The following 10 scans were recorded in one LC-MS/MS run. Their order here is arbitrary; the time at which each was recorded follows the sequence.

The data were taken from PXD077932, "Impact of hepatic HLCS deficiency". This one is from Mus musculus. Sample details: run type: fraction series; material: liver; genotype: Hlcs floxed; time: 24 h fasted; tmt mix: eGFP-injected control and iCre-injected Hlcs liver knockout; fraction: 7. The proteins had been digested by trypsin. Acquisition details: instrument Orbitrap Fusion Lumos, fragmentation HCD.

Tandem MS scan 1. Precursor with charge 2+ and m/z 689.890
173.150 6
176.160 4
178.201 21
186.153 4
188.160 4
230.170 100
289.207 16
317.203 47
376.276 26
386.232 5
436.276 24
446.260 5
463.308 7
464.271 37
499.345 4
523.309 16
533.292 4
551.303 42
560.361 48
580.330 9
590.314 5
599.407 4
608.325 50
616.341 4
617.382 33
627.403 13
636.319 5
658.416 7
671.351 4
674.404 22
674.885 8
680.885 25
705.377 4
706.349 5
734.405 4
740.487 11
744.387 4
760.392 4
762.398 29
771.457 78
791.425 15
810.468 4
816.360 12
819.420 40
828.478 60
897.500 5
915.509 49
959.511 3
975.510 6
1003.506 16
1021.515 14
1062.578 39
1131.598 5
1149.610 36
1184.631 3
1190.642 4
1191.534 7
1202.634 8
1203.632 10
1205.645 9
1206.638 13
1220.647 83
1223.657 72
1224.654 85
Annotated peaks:
376.28: y1
463.31: y2
560.36: y3
617.38: y4
674.40: y5
771.46: y6
386.23: y6++
828.48: y7
915.51: y8
1062.58: y9
317.20: b1
464.27: b2
551.30: b3
608.33: b4
705.38: b5
762.40: b6
819.42: b7
1003.51: b9
810.47: y7-H2O
897.50: y8-H2O
446.26: b2-H2O
533.29: b3-H2O
590.31: b4-H2O
744.39: b6-H2O
289.21: a1
436.28: a2
523.31: a3
580.33: a4
734.41: a6
791.43: a7
975.51: a9
680.89: precursor-H2O++
230.17: whole tag
First choice: [+229.1629]-SFSGPGGPSK[+229.1629]
Posterior probability: 99%
Retention time: 37.5 min

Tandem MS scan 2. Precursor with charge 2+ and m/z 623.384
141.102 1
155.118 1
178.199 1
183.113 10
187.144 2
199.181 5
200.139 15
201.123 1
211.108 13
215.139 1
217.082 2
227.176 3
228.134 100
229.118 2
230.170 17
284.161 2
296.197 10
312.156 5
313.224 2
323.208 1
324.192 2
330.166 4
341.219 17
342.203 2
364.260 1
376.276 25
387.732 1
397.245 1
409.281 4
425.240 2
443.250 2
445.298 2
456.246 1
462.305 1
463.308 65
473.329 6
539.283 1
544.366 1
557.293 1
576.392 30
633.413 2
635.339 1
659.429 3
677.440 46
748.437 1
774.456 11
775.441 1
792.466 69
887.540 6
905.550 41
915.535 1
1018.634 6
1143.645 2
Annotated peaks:
376.28: y1
463.31: y2
576.39: y3
677.44: y4
792.47: y5
905.55: y6
1018.63: y7
228.13: b2
341.22: b3
445.30: y2-H2O
659.43: y4-H2O
774.46: y5-H2O
775.44: y5-NH3
387.73: y5-H2O++
887.54: y6-H2O
211.11: b2-NH3
323.21: b3-H2O
324.19: b3-NH3
200.14: a2
313.22: a3
183.11: LS-H2O internal
187.14: TL-CO internal
199.18: IL-CO internal
201.12: LS internal
215.14: TL internal
217.08: DT internal
227.18: IL internal
229.12: LD internal
312.16: LDT-H2O internal
330.17: LDT internal
342.20: ILD internal
443.25: ILDT internal
456.25: NILD internal
230.17: whole tag
First choice: LNILDTLSK[+229.1629]
Posterior probability: 99%
Retention time: 63.8 min

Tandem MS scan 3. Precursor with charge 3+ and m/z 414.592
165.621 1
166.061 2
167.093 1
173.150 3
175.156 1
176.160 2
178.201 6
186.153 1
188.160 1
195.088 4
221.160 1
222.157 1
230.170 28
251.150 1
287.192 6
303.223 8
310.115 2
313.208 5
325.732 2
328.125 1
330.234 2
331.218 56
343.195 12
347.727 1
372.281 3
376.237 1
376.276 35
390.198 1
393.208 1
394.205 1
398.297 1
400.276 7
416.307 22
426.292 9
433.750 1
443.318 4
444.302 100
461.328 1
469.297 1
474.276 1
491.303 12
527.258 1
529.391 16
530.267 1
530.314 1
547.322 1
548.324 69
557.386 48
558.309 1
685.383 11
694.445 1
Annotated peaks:
376.28: y1
491.30: y2
548.32: y3
685.38: y4
343.20: y4++
331.22: b1
444.30: b2
557.39: b3
694.45: b4
347.73: b4++
376.24: b5++
433.75: b6++
474.28: y2-NH3
530.31: y3-H2O
426.29: b2-H2O
303.22: a1
416.31: a2
529.39: a3
167.09: HG-CO internal
195.09: HG internal
251.15: IH internal
310.12: HGD internal
230.17: whole tag
First choice: [+229.1629]-TLIHGDK[+229.1629]
Posterior probability: 99%
Retention time: 31.3 min

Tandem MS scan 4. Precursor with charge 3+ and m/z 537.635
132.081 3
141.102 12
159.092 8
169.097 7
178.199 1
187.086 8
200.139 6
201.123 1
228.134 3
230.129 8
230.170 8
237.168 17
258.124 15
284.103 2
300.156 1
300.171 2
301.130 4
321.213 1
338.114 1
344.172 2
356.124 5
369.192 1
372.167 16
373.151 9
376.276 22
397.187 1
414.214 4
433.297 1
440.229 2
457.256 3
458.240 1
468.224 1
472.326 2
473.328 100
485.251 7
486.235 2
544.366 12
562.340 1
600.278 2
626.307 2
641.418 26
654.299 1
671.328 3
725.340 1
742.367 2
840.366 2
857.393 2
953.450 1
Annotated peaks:
376.28: y1
473.33: y2
237.17: y2++
544.37: y3
641.42: y4
321.21: y4++
258.12: b2
372.17: b3
485.25: b4
671.33: b5
742.37: b6
857.39: b7
468.22: b4-NH3
654.30: b5-NH3
725.34: b6-NH3
840.37: b7-NH3
953.45: b8-NH3
230.13: a2
344.17: a3
457.26: a4
141.10: PA-CO internal
169.10: PA internal
200.14: NI-CO internal
228.13: NI internal
300.16: ADI internal
300.17: IW internal
301.13: WN internal
373.15: WAD internal
414.21: WNI internal
486.24: IWAD internal
159.09: imm(W)
230.17: whole tag
First choice: AWNIWADIPAPK[+229.1629]
Posterior probability: 99%
Retention time: 69.4 min

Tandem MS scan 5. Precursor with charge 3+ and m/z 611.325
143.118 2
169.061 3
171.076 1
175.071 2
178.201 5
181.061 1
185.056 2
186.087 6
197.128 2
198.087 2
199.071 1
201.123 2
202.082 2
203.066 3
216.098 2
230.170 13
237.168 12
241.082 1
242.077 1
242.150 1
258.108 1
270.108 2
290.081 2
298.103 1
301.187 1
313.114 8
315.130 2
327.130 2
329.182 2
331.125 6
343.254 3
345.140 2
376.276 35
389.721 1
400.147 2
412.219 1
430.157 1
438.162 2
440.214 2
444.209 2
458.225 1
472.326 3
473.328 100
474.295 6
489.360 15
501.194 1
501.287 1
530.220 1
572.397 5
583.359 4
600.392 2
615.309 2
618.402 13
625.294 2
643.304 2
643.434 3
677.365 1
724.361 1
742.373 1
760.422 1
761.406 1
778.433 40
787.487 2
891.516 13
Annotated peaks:
376.28: y1
473.33: y2
237.17: y2++
572.40: y3
643.43: y4
787.49: y6
186.09: b2
315.13: b3
530.22: b6
643.30: b7
742.37: b8
169.06: b2-NH3
298.10: b3-NH3
625.29: b7-H2O
724.36: b8-H2O
615.31: a7
175.07: SD-CO internal
185.06: SD-H2O internal
197.13: VP internal
198.09: SAG-H2O internal
201.12: VT internal
203.07: SD internal
216.10: SAG internal
242.15: AGI internal
258.11: QE internal
327.13: QES-H2O internal
329.18: SAGI internal
331.13: DGSA internal
345.14: QES internal
230.17: whole tag
First choice: GQESAGIVTSDGSAVPK[+229.1629]
Posterior probability: 99%
Retention time: 39.4 min

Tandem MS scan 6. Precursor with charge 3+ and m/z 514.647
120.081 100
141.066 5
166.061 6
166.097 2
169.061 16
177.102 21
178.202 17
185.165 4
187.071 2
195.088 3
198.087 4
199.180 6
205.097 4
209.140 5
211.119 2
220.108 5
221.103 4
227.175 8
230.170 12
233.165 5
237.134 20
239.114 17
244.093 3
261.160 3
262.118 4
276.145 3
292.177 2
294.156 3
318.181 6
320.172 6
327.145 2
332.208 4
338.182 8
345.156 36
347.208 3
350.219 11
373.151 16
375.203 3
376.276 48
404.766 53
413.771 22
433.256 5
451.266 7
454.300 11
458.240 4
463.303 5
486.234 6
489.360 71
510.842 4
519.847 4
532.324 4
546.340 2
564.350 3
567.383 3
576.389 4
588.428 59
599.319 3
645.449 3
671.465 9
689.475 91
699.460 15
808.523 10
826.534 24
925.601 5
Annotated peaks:
376.28: y1
489.36: y2
588.43: y3
689.48: y4
826.53: y5
413.77: y5++
925.60: y6
463.30: y6++
519.85: y7++
576.39: y8++
187.07: b2
244.09: b3
671.47: y4-H2O
808.52: y5-H2O
404.77: y5-H2O++
454.30: y6-H2O++
510.84: y7-H2O++
567.38: y8-H2O++
169.06: b2-H2O
373.15: b4-H2O
486.23: b5-H2O
599.32: b6-H2O
177.10: GF-CO internal
199.18: LL-CO internal
205.10: GF internal
209.14: VH-CO internal
211.12: HT-CO internal
221.10: HT-H2O internal
227.18: LL internal
233.17: FL-CO internal
237.13: VH internal
239.11: HT internal
261.16: FL internal
262.12: GGF internal
318.18: GFL internal
320.17: VHT-H2O internal
338.18: VHT internal
350.22: LVH internal
375.20: GGFL internal
451.27: LVHT internal
120.08: imm(F)
230.17: whole tag
First choice: EGGFLLVHTVLK[+229.1629]
Posterior probability: 99%
Retention time: 62.7 min

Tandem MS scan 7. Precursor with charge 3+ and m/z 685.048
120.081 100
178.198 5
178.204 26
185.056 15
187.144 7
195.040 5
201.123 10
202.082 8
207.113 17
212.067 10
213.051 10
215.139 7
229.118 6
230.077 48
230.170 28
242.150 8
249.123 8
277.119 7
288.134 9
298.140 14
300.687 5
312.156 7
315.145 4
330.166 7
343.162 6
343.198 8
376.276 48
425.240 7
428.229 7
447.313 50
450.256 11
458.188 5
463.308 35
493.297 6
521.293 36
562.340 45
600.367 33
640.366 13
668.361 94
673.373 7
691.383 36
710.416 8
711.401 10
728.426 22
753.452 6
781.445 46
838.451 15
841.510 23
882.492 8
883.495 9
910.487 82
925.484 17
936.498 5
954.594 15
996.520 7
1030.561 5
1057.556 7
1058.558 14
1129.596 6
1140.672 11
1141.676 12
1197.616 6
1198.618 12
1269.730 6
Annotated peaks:
376.28: y1
463.31: y2
600.37: y3
300.69: y3++
728.43: y4
841.51: y5
954.59: y6
1140.67: y7
230.08: b2
343.16: b3
458.19: b4
710.42: y4-H2O
711.40: y4-NH3
212.07: b2-H2O
213.05: b2-NH3
202.08: a2
312.16: DIT-H2O internal
330.17: DIT internal
343.20: TLQ internal
428.23: LQW internal
230.17: whole tag
1141.68: y7 isotope
First choice: DNIDITLQWLIQHSK[+229.1629]
Posterior probability: 99%
Retention time: 73.5 min

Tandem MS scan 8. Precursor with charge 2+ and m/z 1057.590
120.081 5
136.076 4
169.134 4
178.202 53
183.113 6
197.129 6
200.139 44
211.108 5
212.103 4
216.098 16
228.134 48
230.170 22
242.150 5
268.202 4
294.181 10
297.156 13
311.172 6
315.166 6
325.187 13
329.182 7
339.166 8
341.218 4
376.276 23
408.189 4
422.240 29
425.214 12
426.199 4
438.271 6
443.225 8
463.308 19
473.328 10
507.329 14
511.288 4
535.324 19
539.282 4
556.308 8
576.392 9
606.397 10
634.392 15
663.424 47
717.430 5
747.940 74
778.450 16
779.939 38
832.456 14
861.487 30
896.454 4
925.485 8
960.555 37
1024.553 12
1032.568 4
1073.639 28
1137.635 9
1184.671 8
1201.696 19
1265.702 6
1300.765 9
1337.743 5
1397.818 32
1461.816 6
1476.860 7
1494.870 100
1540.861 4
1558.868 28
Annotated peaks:
376.28: y1
463.31: y2
576.39: y3
663.42: y4
778.45: y5
925.49: y6
1024.55: y7
1137.64: y8
1265.70: y9
1461.82: y11
1558.87: y12
779.94: y12++
228.13: b2
315.17: b3
443.23: b4
556.31: b5
861.49: y6-CH4SO
960.56: y7-CH4SO
1073.64: y8-CH4SO
1201.70: y9-CH4SO
1300.77: y10-CH4SO
1397.82: y11-CH4SO
1494.87: y12-CH4SO
1540.86: y12-H2O
747.94: y12-CH4SO++
211.11: b2-NH3
297.16: b3-H2O
425.21: b4-H2O
426.20: b4-NH3
539.28: b5-NH3
832.46: b8-NH3
200.14: a2
294.18: PPV internal
311.17: LSQ-H2O internal
325.19: PVQ internal
329.18: LSQ internal
341.22: VQI internal
422.24: PPVQ internal
438.27: PVQI internal
535.32: PPVQI internal
634.39: PPVQIV internal
230.17: whole tag
First choice: NLSQLPPVQIVM[+15.9949]DSLSK[+229.1629]
Posterior probability: 99%
Retention time: 69.9 min

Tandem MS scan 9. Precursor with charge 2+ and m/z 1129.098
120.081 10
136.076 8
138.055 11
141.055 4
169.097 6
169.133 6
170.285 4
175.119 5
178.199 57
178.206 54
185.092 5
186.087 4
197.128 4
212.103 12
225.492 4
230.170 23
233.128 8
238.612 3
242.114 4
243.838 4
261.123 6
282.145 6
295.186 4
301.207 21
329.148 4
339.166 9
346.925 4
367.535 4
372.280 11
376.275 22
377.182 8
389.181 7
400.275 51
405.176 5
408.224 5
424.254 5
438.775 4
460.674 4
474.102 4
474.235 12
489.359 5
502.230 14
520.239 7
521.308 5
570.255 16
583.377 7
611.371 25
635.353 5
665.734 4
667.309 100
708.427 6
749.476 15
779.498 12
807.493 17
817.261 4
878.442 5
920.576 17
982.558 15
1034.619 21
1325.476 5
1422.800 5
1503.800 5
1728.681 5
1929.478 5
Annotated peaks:
329.15: y2
570.26: y5
667.31: y6
301.21: b1
400.28: b2
611.37: b4
708.43: b5
807.49: b6
920.58: b7
1034.62: b8
1422.80: b11
372.28: a2
583.38: a4
779.50: a6
169.10: PA internal
169.13: VP-CO internal
185.09: PS internal
197.13: VP internal
212.10: PN internal
233.13: PY-CO internal
242.11: PSG internal
261.12: PY internal
282.15: PPS internal
339.17: PPSG internal
389.18: PYQ internal
405.18: PSGY internal
408.22: VPNP internal
424.25: NPVI internal
502.23: PPSGY internal
521.31: PNPVI internal
635.35: PNPVIN internal
120.08: imm(F)
136.08: imm(Y)
230.17: whole tag
First choice: [+229.1629]-AVPNPVINPYQPAPPSGYF
Posterior probability: 99%
Retention time: 69.1 min

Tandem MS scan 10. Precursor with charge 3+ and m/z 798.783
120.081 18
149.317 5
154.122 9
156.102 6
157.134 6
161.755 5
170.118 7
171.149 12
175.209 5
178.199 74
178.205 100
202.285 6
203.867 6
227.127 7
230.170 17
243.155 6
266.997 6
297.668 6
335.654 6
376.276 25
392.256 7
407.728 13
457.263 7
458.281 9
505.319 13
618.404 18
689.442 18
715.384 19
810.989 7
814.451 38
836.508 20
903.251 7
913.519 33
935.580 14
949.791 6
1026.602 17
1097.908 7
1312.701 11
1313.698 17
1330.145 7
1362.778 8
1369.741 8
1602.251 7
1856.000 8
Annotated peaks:
376.28: y1
505.32: y2
618.40: y3
689.44: y4
836.51: y5
935.58: y6
458.28: b2
715.38: b5
814.45: b6
913.52: b7
1026.60: b8
1312.70: b12
120.08: imm(F)
230.17: whole tag
1313.70: b12 isotope
First choice: [+229.1629]-LN[+0.9840]AGEVVIGDGGFVFALEK[+229.1629]
Posterior probability: 98%
Retention time: 83.3 min